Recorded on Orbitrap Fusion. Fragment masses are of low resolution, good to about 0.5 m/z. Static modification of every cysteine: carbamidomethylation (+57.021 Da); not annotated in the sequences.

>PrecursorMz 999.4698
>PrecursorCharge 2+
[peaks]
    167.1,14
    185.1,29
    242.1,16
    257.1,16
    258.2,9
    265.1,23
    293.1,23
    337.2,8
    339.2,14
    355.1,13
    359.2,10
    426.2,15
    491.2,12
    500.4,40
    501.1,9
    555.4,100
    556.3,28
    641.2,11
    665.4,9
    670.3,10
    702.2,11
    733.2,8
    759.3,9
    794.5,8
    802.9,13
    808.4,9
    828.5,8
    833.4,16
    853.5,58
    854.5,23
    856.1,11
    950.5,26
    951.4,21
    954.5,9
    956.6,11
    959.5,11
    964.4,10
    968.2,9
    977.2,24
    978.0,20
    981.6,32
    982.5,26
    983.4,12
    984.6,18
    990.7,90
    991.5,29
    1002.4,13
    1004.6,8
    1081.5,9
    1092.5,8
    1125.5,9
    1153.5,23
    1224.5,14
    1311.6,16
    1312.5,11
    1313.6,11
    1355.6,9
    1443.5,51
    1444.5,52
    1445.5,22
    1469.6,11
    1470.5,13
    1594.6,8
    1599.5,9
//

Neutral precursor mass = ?
(m/z − 1.00728) × 2 = 1996.925 Da.

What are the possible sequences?
YETSSTSAGDR[Label:13C(6)15N(4)]YDSLLGR[Label:13C(6)15N(4)] (prob. 0.99)

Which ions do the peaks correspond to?
555.4: y5
990.7: p-18(2+)
853.5: y16(2+)
1444.5: b13 isotope
1443.5: b13
185.1: y1
556.3: y5 isotope
1153.5: y10-18
293.1: b2
265.1: a2
833.4: y7
1311.6: b12-17
242.1: y2
167.1: y1-18
355.1: y3
802.9: y15(2+)
641.2: a6
1312.5: b12-17 isotope
670.3: y6
665.4: y12(2+)
759.3: y14(2+)
337.2: y3-18

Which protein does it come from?
Protein phosphatase 1 regulatory subunit 12A (PPP1R12A, O14974), residues 890 to 907.

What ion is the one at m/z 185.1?
Identity of m/z 185.1: y1 - the last residue (R), charge 1+.

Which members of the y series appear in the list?
y1, y2, y3, y5, y6, y7, y12, y14, y15 and y16.